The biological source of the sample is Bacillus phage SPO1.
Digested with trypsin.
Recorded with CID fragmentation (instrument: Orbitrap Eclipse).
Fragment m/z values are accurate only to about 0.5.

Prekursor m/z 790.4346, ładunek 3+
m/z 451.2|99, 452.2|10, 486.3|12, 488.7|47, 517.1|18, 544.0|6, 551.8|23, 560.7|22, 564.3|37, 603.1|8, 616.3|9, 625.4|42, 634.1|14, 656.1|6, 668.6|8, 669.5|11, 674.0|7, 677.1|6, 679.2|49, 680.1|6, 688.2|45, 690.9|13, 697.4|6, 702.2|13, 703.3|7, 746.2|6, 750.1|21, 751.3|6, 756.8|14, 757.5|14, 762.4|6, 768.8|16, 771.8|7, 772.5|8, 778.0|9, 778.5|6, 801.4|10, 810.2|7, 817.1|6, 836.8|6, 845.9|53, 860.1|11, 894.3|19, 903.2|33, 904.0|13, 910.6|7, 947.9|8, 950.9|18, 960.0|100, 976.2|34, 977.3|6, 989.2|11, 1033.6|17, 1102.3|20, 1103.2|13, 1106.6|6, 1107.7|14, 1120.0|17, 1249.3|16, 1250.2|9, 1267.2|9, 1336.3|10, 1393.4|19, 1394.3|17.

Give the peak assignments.
451.2 → y1 +K(tmtpro)
564.3 → y2 +I
679.2 → y3 +D
750.1 → y4 +A
976.2 → y6 +PE
488.7 → y6(2+)
517.1 → y7(2+) +G
560.7 → y8(2+) +S
1267.2 → y9 +M(ox)
634.1 → y9(2+)
690.9 → y10(2+) +I
947.9 → y15(2+)
603.1 → b3 +(tmtpro)-GIQ
702.2 → b4 +V
860.1 → b6 +GT
989.2 → b7 +E
1102.3 → b8 +I
1249.3 → b9 +M(ox)
625.4 → b9(2+)
1336.3 → b10 +S
668.6 → b10(2+)
1393.4 → b11 +G
697.4 → b11(2+)
810.2 → b13(2+) +PE
845.9 → b14(2+) +A
903.2 → b15(2+) +D
960.0 → b16(2+) +I
616.3 → b9-H2O(2+)
688.2 → b11-H2O(2+)
801.4 → b13-H2O(2+)
836.8 → b14-H2O(2+)
894.3 → b15-H2O(2+)
950.9 → b16-H2O(2+)
551.8 → b8(2+) or y8-H2O(2+)
452.2 → y1 iso1
680.1 → y3 iso1
703.3 → b4 iso1
751.3 → y4 iso1
977.3 → y6 iso1
1103.2 → b8 iso1
1250.2 → b9 iso1
1394.3 → b11 iso1

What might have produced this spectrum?
(tmtpro)-GIQVGTEIM(ox)SGPEADIK(tmtpro)
Confidence: 0.99

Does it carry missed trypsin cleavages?
No site was missed.

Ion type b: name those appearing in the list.
b3, b4, b6, b7, b8, b9, b10, b11, b13, b14, b15 and b16.

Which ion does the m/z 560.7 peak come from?
You are looking at y8(2+) at m/z 560.7, which corresponds to the last 8 residues (SGPEADIK), charge 2+.

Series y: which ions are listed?
y1, y2, y3, y4, y6, y7, y8, y9, y10 and y15.